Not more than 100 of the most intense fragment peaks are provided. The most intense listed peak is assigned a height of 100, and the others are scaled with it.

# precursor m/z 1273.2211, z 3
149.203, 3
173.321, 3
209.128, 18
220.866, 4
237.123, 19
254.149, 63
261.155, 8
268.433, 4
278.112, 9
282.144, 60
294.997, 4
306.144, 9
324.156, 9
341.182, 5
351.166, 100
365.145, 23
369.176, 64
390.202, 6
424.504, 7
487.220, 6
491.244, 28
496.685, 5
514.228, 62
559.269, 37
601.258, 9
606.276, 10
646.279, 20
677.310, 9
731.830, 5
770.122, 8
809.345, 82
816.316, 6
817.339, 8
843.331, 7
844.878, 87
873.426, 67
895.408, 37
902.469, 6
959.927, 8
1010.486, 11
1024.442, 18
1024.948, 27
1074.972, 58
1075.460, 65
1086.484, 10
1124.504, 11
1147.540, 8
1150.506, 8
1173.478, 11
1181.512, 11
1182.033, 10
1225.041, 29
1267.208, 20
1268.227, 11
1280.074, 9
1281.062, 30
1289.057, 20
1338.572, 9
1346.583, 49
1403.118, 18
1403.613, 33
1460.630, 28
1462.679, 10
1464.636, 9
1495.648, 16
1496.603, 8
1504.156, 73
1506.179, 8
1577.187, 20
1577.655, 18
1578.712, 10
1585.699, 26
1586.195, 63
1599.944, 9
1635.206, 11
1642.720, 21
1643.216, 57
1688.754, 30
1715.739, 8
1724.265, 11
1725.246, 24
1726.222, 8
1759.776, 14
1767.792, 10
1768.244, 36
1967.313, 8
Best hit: [Acetyl]-QISYNYSDLDQSNVTEETPEGEEHHPVADTENK
Assignment confidence: very high
Other candidates: none
Modified residues: acetylation on the N-terminus
Formula: C160H237N43O66
Monoisotopic mass: 3816.6511 Da
Precursor mass error: -2.5 ppm
Cleavages seen: 25 of 32
Source protein: SERPINE1 mRNA-binding protein 1 (SERBP1, Q8NC51)
Order taken from the database: Q1-S3, P19-E20, G21-E23, P26-V27, N32-K33
Matched peaks: 237.123 -> y4-H2O²⁺ | 261.155 -> y2 | 278.112 -> internal YN | 365.145 -> internal SYN | 390.202 -> y3 | 491.244 -> y4 | 606.276 -> y5 | 677.310 -> y6 | 731.830 -> y13²⁺ | 844.878 -> y15²⁺ | 873.426 -> y8 | 895.408 -> y16²⁺ | 959.927 -> y17²⁺ | 1010.486 -> y9 | 1024.442 -> y18²⁺ | 1024.948 -> y18²⁺ M+1 | 1074.972 -> y19²⁺ | 1124.504 -> y20²⁺ | 1147.540 -> y10 | 1181.512 -> y21²⁺ | 1225.041 -> y22²⁺ | 1267.208 -> prec-H2O³⁺ | 1280.074 -> y23-H2O²⁺ | 1289.057 -> y23²⁺ | 1346.583 -> y24²⁺ | 1403.118 -> y25²⁺ | 1403.613 -> y25²⁺ M+1 | 1460.630 -> y26²⁺ | 1462.679 -> y13 | 1464.636 -> b25-NH3²⁺ | 1495.648 -> y27-NH3²⁺ | 1504.156 -> y27²⁺ | 1577.187 -> y28-NH3²⁺ | 1585.699 -> y28²⁺ | 1586.195 -> y28²⁺ M+1 | 1642.720 -> y29²⁺ | 1643.216 -> y29²⁺ M+1 | 1688.754 -> y15 | 1715.739 -> y30-NH3²⁺ | 1724.265 -> y30²⁺

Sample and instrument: The material is from Homo sapiens. Sample conditions: strain: NB4; material: cells; medium: RPMI-1640; method: label-free nanoLC-MS/MS, Q Exactive, Top10 HCD. Digest: trypsin. Ion dissociation was performed by HCD.